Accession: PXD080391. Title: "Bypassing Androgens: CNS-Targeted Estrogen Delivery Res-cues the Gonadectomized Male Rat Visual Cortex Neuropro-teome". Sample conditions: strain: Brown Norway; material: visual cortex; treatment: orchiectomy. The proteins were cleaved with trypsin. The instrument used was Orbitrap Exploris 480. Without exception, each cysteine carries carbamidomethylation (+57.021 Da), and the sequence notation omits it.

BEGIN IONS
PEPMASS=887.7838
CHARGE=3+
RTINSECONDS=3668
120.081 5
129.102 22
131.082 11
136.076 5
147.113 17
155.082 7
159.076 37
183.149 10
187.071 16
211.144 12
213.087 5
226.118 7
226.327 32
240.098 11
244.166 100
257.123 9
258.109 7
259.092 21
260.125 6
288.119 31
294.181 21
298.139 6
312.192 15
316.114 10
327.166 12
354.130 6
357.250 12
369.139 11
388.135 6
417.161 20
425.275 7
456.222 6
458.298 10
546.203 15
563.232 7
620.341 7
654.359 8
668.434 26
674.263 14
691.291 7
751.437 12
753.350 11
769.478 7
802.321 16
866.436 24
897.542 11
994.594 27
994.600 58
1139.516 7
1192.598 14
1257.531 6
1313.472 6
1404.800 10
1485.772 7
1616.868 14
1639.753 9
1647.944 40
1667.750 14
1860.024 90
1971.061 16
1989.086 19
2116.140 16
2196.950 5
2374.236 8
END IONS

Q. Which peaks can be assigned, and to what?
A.
mz,ion
147.113,y1 +K
244.166,y2 +P
357.250,y3 +L
458.298,y4 +T
668.434,y6 +PL
769.478,y7 +T
897.542,y9 +GA
994.594,y10 +P
1404.800,y14
1647.944,y16 +SR
1860.024,y18 +PD
2116.140,y20 +QQ
2374.236,y22 +EE
159.076,b2 +TG
288.119,b3 +E
417.161,b4 +E
546.203,b5 +E
674.263,b6 +Q
802.321,b7 +Q
1257.531,b11
1667.750,b15
129.102,y1-18
1971.061,y19-17
131.082,a2
260.125,a3
1639.753,a15
155.082,internal PG
183.149,internal LP-28
187.071,internal GE
211.144,internal LP
213.087,internal PD
226.118,internal QP
240.098,internal EQ-18
257.123,internal QQ
258.109,internal EQ
259.092,internal EE
294.181,internal TPL-18
298.139,internal PEA
312.192,internal TPL
316.114,internal GEE
327.166,internal PGAT
388.135,internal EEE
425.275,internal PLTL
456.222,internal PDSR

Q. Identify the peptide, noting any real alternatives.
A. TGEEEQQPDSRPEALPGATPLTLPK (prob. 99%)

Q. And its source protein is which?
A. Piccolo (presynaptic cytomatrix protein) (Pclo, F1M7V4), residues 1235 to 1259.

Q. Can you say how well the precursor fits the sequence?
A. The m/z should be 887.7837 in theory, so the error is +0.1 ppm.

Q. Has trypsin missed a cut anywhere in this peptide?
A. None.